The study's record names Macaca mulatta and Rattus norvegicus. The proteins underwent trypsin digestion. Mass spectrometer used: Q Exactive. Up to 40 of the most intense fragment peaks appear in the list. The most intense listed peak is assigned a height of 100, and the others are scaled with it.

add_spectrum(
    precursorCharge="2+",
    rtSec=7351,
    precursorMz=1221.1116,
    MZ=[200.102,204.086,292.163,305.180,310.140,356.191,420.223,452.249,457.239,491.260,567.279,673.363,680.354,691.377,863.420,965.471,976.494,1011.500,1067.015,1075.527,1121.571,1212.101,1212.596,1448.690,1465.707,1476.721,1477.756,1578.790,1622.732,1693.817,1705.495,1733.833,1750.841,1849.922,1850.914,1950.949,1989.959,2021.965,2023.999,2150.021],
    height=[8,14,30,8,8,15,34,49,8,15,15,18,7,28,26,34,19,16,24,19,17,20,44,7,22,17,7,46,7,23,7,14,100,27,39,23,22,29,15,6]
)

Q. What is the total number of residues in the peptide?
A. 22 residues.

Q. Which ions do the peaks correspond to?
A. 305.180 is y3 +TGK, 452.249 is y4 +F, 567.279 is y5 +D, 680.354 is y6 +L, 965.471 is y9 +PGM, 1121.571 is y10 +R, 1465.707 is y13 +NTE, 1578.790 is y14 +I, 1693.817 is y15 +D, 1750.841 is y16 +G, 1849.922 is y17 +V, 1950.949 is y18 +T, 2021.965 is y19 +A, 1011.500 is y19++, 2150.021 is y20 +Q, 1075.527 is y20++, 292.163 is b2 +YK, 420.223 is b3 +Q, 491.260 is b4 +A, 691.377 is b6 +TV, 863.420 is b8 +GD, 976.494 is b9 +I, 1476.721 is b13, 1989.959 is b18, 1448.690 is y13-NH3, 1733.833 is y16-NH3, 1067.015 is y20-NH3++, 673.363 is b6-H2O, 1212.101 is precursor-H2O++, 1212.596 is precursor-NH3++, 200.102 is int QA, 1850.914 is y17 13C

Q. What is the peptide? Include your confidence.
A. YKQATVGDINTERPGMLDFTGK (99%)

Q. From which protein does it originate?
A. Acyl-CoA-binding protein (DBI, A0A1D5QGH2, Macaca mulatta), residues 92 to 113.

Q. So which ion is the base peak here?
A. m/z 1750.841: y16, the last 16 residues (GDINTERPGMLDFTGK), charge 1+.

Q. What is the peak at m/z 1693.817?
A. Peak m/z 1693.817 -> y15: the last 15 residues (DINTERPGMLDFTGK), charge 1+.

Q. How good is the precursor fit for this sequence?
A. The expected m/z is 1221.1101, making the error +1.2 ppm.